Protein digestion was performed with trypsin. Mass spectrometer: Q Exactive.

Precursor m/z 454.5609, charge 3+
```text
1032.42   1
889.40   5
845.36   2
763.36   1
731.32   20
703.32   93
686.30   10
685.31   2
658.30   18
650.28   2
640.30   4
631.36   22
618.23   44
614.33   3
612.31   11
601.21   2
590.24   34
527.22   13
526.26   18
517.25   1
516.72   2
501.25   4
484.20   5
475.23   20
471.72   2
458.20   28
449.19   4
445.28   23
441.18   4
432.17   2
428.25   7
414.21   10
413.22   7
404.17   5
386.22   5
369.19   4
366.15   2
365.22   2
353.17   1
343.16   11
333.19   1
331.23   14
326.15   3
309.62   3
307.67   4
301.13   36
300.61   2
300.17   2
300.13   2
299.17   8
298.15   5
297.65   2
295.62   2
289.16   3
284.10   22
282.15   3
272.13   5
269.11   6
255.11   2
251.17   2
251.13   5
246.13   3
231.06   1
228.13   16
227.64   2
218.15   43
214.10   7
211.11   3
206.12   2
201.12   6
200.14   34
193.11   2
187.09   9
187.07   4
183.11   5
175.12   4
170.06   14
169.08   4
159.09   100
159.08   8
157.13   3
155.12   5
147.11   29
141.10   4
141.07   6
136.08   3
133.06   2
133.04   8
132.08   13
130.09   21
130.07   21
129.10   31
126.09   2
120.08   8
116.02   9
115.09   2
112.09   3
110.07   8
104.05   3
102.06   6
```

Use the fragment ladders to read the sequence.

Precursor m/z 454.5609 at 3+ works out to 1360.661 Da neutral mass.

Take water plus a proton (19.018) as the start and read the y series from the C-terminus:
y1 147.11: +128.09 = K
y2 218.15: +71.04 = A
y3 331.23: +113.08 = L/I
y4 445.28: +114.05 = N
y5 631.36: +186.08 = W
Subtract the last y ion from the whole peptide (MH+): 730.31 = an unread stretch

The b ions, taken from the N-terminus, build up from a proton (1.007):
b? 187.07: +186.06 = a gap that could be W, or A + D, or E + G
b? 458.20: +271.13 = a gap that could be D + R
b? 618.23: +160.03 = C(+57.02)
b? 731.32: +113.09 = L/I

Combined: (186.06 Da)(271.13 Da)C[+57.0215]LWNLAK. These steps give only the mass of each gap. Each L may be isoleucine.

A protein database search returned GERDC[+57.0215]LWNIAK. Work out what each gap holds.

- GE: calculated 186.064, observed 186.06
- RD: calculated 271.128, observed 271.13
The peptide's calculated mass is 1360.656 Da.

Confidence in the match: 99%
Explained peaks:
147.11 y1
218.15 y2
331.23 y3
445.28 y4
631.36 y5
187.07 b2
458.20 b4
618.23 b5
309.62 b5^2
731.32 b6
129.10 y1-H2O
130.09 y1-NH3
200.14 y2-H2O
201.12 y2-NH3
428.25 y4-NH3
614.33 y5-NH3
307.67 y5-NH3^2
501.25 y8-H2O^2
326.15 b3-NH3
441.18 b4-NH3
601.21 b5-NH3
300.61 b5-H2O^2
159.08 a2
590.24 a5
703.32 a6
299.17 int. NIA
414.21 int. LWN
432.17 int. RDC[+57.0215]
102.06 imm. E
112.09 imm. R-NH3
133.04 imm. C(cam)
159.09 imm. W